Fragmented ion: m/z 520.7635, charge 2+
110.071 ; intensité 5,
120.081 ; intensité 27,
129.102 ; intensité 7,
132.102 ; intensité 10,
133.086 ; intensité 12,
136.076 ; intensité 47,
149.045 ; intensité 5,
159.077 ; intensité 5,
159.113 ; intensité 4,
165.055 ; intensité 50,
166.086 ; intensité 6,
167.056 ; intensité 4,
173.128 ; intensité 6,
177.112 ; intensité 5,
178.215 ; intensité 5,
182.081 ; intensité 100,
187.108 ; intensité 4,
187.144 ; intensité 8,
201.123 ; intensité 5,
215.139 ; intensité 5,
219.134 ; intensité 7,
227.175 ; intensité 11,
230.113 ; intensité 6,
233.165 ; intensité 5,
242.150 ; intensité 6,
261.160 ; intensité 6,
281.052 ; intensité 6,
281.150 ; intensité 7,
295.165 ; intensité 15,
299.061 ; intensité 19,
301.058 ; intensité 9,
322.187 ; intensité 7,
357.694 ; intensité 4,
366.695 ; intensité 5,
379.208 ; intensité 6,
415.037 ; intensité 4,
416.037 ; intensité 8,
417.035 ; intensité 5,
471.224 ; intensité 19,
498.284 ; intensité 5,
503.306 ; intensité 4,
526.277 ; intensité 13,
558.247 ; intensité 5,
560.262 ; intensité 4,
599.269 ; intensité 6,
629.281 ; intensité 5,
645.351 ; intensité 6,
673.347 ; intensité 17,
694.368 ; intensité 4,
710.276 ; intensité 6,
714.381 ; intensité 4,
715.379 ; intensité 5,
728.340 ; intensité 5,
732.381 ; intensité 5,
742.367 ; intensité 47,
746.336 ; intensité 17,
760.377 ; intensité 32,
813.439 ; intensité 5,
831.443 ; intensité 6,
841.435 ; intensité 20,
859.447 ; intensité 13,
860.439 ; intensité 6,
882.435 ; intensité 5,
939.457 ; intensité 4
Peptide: IAHGFFSVY (confidence 99%)
Calculated mass: 1039.5127 Da
Explained intensity: 50%
Backbone bonds with an ion: 6 of 8
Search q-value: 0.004
Observed mass: 1039.512 Da
Identified fragments: 110.071 (immonium H) | 120.081 (immonium F) | 136.076 (immonium Y) | 159.113 (int. SV-CO) | 182.081 (y1) | 187.108 (int. SV) | 281.150 (y2) | 322.187 (b3) | 379.208 (b4) | 498.284 (a5) | 526.277 (b5) | 645.351 (a6) | 673.347 (b6) | 732.381 (a7) | 742.367 (b7-H2O) | 760.377 (b7) | 841.435 (b8-H2O) | 859.447 (b8)

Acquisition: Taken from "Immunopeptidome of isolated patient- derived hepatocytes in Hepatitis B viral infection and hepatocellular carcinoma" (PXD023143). In terms of species, the sample is from Homo sapiens. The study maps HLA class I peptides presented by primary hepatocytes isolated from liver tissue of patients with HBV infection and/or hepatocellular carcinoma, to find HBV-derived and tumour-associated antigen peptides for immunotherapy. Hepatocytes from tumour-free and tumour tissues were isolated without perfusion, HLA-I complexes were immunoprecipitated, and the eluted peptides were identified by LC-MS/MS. Sample conditions: extract: HLA-I bound peptides (immunoprecipitation). No enzymatic digestion preceded the measurement of these peptides. MS instrument: Orbitrap Fusion Lumos | fragmentation: HCD.